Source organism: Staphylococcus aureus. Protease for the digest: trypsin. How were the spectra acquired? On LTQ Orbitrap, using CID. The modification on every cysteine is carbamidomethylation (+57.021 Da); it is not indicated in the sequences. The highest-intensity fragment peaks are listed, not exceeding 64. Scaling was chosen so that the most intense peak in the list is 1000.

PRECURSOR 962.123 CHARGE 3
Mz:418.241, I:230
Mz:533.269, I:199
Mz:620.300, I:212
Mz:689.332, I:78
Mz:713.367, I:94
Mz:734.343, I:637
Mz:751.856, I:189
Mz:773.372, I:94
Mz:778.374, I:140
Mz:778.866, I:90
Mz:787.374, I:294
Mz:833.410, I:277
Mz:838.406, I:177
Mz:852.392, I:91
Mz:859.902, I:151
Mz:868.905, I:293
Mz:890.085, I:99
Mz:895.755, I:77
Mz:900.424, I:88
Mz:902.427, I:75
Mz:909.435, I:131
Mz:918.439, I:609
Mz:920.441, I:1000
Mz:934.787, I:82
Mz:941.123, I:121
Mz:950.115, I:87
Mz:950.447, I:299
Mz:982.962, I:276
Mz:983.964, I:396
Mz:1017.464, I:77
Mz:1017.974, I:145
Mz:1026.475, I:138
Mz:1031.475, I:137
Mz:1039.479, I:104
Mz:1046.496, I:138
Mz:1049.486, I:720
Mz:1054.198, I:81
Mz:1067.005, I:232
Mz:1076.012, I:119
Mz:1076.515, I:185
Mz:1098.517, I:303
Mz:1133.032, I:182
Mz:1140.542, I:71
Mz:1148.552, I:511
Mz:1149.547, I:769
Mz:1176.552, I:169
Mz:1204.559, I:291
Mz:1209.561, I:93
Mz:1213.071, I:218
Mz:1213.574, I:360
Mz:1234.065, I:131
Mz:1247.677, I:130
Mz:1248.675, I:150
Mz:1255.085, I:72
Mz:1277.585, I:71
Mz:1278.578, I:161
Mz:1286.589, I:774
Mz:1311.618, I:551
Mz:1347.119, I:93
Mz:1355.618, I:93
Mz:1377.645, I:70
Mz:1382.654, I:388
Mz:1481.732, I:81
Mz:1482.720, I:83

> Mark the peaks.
[(418.241, "y4"), (533.269, "y5 +N[Deamidated]"), (620.300, "y6 +S"), (734.343, "y7 +N"), (833.410, "y8 +V"), (920.441, "y9 +S"), (1049.486, "y10 +E"), (1148.552, "y11 +V"), (1311.618, "y12 +Y"), (1382.654, "y13 +A"), (1481.732, "y14 +V"), (838.406, "y16^2 +GH"), (983.964, "y19^2 +GAY"), (1098.517, "y21^2 +TQ"), (1213.071, "y23^2 +QT"), (1286.589, "y24^2 +M[Oxidation]"), (895.755, "y25^3 +I"), (689.332, "b7"), (918.439, "b9 +TQ"), (1046.496, "b11 +GA"), (1209.561, "b12 +Y"), (751.856, "b15^2 +GHV"), (787.374, "b16^2 +A"), (868.905, "b17^2 +Y"), (982.962, "b19^2 +VE"), (1026.475, "b20^2 +S"), (1076.012, "b21^2 +V"), (1133.032, "b22^2 +N"), (1176.552, "b23^2 +S"), (1234.065, "b24^2 +N[Deamidated]"), (1355.618, "b27^2 +GSV"), (902.427, "y9-18"), (1031.475, "y10-18"), (1039.479, "y20-17^2"), (1204.559, "y23-17^2"), (1277.585, "y24-18^2"), (900.424, "b9-18"), (778.374, "b16-18^2"), (778.866, "b16-17^2"), (859.902, "b17-18^2"), (909.435, "b18-18^2"), (1017.464, "b20-18^2"), (1017.974, "b20-17^2"), (1067.005, "b21-18^2"), (1347.119, "b27-17^2"), (1076.515, "b21^2 isotope"), (1213.574, "y23^2 isotope")]

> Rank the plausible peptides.
AGAIM[Oxidation]QTTQGAYGHVAYVESVNSN[Deamidated]GSVR
Chance of being right: 99%